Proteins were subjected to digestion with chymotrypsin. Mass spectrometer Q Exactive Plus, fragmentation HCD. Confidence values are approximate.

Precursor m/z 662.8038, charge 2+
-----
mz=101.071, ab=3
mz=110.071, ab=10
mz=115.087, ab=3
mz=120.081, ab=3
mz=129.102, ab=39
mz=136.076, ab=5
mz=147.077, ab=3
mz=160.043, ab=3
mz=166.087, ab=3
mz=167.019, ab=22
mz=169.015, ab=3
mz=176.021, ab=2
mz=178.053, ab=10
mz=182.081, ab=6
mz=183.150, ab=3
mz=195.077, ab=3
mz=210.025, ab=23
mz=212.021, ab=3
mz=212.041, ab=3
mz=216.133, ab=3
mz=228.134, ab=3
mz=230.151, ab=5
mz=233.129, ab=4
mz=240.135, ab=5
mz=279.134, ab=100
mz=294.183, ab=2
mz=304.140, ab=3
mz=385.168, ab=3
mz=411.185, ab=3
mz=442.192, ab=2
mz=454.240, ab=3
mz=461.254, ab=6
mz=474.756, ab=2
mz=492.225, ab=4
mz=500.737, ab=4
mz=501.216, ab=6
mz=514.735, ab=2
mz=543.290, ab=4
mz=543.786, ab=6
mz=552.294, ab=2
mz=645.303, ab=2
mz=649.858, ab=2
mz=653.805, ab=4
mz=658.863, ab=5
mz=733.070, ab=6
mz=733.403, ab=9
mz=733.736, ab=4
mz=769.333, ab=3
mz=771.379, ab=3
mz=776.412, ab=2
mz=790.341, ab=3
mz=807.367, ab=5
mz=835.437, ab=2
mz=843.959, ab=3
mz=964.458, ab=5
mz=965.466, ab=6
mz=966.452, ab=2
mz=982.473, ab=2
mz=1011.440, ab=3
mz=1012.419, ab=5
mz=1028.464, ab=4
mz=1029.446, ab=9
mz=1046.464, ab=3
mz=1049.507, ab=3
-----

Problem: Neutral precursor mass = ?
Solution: The expression (m/z − 1.00728) × 2 evaluates to 1323.593 Da.

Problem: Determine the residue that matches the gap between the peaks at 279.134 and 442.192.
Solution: The residue matching the gap of 163.058 is tyrosine (Y), residue mass 163.063.

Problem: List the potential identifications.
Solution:
- QM(ox)KNPNGPYPY, 99%

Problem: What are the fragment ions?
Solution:
ion	m/z
a1	101.071
imm(Y)	136.076
y1	182.081
y2	279.134
b7-NH3²⁺	385.168
y3	442.192
b4-CH4SO	454.240
b4-NH3	501.216
b9-H2O²⁺	514.735
precursor-H2O²⁺	653.805
b7-NH3	769.333
y7-NH3	790.341
y7	807.367
b9-CH4SO	982.473
b9-H2O	1028.464
b9-NH3	1029.446
b9	1046.464
y9	1049.507

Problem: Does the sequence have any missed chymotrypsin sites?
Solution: No site was missed.

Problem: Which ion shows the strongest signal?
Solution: m/z 279.134: y2, the last 2 residues (PY), charge 1+.